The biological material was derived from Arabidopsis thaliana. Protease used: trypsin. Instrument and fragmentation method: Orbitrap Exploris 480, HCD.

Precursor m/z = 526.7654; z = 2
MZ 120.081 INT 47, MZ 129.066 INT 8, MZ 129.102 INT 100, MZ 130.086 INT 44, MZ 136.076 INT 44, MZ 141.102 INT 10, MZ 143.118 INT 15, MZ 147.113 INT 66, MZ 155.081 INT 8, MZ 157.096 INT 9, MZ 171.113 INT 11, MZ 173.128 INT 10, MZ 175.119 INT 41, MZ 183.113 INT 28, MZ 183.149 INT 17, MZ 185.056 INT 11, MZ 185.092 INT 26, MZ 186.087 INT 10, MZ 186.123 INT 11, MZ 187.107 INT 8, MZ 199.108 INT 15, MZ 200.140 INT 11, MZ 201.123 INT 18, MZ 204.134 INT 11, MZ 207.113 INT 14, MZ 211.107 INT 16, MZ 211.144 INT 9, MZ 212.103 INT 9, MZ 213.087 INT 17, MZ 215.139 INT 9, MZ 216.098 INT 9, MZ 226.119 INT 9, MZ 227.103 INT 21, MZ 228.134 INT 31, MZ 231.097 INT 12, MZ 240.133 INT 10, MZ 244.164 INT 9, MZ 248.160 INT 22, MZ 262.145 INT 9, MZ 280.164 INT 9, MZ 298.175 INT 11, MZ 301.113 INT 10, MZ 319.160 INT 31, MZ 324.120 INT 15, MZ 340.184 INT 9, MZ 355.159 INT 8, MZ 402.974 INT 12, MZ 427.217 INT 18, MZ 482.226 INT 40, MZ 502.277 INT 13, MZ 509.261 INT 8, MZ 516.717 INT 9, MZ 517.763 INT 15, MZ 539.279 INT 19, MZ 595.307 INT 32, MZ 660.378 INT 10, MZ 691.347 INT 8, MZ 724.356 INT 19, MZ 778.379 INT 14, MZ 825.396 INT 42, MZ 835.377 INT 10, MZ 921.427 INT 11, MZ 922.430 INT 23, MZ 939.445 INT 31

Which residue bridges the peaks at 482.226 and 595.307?
gap=113.081; residue=leucine or isoleucine (L/I); residue mass=113.084

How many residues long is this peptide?
The peptide is 9 residues long.

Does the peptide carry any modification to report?
No modifications to list.

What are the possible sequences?
#1 LNTELYGDK [very strong]

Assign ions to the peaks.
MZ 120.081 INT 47 ?, MZ 129.066 INT 8 ?, MZ 129.102 INT 100 y1-H2O, MZ 130.086 INT 44 y1-NH3, MZ 136.076 INT 44 Imm-Y, MZ 141.102 INT 10 ?, MZ 143.118 INT 15 ?, MZ 147.113 INT 66 y1, MZ 155.081 INT 8 ?, MZ 157.096 INT 9 ?, MZ 171.113 INT 11 ?, MZ 173.128 INT 10 ?, MZ 175.119 INT 41 ?, MZ 183.113 INT 28 ?, MZ 183.149 INT 17 ?, MZ 185.056 INT 11 ?, MZ 185.092 INT 26 ?, MZ 186.087 INT 10 ?, MZ 186.123 INT 11 ?, MZ 187.107 INT 8 ?, MZ 199.108 INT 15 ?, MZ 200.140 INT 11 a2, MZ 201.123 INT 18 ?, MZ 204.134 INT 11 ?, MZ 207.113 INT 14 ?, MZ 211.107 INT 16 b2-NH3, MZ 211.144 INT 9 ?, MZ 212.103 INT 9 ?, MZ 213.087 INT 17 ?, MZ 215.139 INT 9 ?, MZ 216.098 INT 9 ?, MZ 226.119 INT 9 ?, MZ 227.103 INT 21 ?, MZ 228.134 INT 31 b2, MZ 231.097 INT 12 ?, MZ 240.133 INT 10 ?, MZ 244.164 INT 9 ?, MZ 248.160 INT 22 ?, MZ 262.145 INT 9 ?, MZ 280.164 INT 9 ?, MZ 298.175 INT 11 ?, MZ 301.113 INT 10 ?, MZ 319.160 INT 31 y3, MZ 324.120 INT 15 ?, MZ 340.184 INT 9 ?, MZ 355.159 INT 8 ?, MZ 402.974 INT 12 ?, MZ 427.217 INT 18 ?, MZ 482.226 INT 40 y4, MZ 502.277 INT 13 ?, MZ 509.261 INT 8 ?, MZ 516.717 INT 9 ?, MZ 517.763 INT 15 prec-H2O++, MZ 539.279 INT 19 ?, MZ 595.307 INT 32 y5, MZ 660.378 INT 10 ?, MZ 691.347 INT 8 ?, MZ 724.356 INT 19 y6, MZ 778.379 INT 14 ?, MZ 825.396 INT 42 y7, MZ 835.377 INT 10 ?, MZ 921.427 INT 11 y8-H2O, MZ 922.430 INT 23 y8-NH3, MZ 939.445 INT 31 y8

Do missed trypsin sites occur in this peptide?
No missed cleavages.